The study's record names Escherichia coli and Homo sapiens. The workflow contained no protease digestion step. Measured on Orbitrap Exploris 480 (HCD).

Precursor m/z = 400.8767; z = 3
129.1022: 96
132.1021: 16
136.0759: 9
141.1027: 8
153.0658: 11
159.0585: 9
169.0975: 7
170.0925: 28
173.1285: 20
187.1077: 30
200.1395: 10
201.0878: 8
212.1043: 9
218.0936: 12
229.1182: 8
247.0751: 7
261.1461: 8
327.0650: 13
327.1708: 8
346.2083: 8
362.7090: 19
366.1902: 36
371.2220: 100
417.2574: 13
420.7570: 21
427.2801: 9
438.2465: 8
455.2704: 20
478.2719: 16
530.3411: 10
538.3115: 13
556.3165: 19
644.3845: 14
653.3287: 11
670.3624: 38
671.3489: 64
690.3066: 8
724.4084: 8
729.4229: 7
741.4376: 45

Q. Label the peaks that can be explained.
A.
mz,ion
371.2220,y6^2+
741.4376,y6
420.7570,y7^2+
362.7090,y6-17^2+
478.2719,y8^2+
644.3845,y5
417.2574,y3
218.0936,a2
530.3411,y4
724.4084,y6-17

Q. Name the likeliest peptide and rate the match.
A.
- NMDVPNIKRN - 0.99

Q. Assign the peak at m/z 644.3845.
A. The signal at m/z 644.3845 corresponds to y5, namely the last 5 residues (NIKRN), charge 1+.